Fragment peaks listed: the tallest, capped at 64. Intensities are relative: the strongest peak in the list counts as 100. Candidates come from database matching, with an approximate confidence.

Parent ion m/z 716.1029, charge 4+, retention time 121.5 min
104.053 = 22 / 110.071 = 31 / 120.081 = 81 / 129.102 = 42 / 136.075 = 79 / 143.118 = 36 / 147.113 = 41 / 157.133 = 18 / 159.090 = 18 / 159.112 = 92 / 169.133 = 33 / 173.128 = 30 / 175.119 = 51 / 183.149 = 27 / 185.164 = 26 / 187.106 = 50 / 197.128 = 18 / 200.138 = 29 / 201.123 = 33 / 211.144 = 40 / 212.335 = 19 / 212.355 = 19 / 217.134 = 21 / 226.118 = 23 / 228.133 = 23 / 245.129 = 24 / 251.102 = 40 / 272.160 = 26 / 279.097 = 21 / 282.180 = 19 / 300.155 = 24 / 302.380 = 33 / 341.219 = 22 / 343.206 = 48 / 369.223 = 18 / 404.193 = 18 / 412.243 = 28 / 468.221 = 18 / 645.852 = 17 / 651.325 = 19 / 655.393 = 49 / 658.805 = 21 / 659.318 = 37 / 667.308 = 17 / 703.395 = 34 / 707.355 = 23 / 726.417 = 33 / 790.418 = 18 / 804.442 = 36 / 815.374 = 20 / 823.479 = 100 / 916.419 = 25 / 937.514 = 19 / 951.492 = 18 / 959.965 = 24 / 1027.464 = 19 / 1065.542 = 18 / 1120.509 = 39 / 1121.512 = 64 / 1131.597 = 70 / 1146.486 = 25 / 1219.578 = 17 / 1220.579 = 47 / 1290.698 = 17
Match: SVTDYDFAPFLNNSPQQNPAAQLPAR
Certainty: highly likely
PTMs: none; Elemental formula: C127H189N35O41; Precursor mass error: +1.6 ppm; Explained intensity: 35%; Bonds covered: 9 of 25; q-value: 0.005; Measured neutral mass: 2860.382 Da; Stretches of unproven order: S1-V2, T3-S14, P15-Q16, A21-L23, P24-A25
Ion assignments: {"y1": 175.12, "y3": 343.21, "y6": 655.39, "y7": 726.42, "y8": 823.48, "y8(2+)": 412.24, "y9": 937.51, "y10": 1065.54, "y12": 1290.70, "y12(2+)": 645.85, "b2": 187.11, "a2": 159.11, "int LPA": 282.18, "int PQQN": 468.22, "F immonium": 120.08, "Y immonium": 136.08}

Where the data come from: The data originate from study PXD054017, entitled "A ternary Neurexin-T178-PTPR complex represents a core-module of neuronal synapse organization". Organisms in this study: Mus musculus and Rattus norvegicus. Recorded for this sample: material: brain membrane fraction; treatment: none (input membranes); method: Q Exactive HF-X, HCD top25. Enzyme: trypsin. Fragmented using HCD.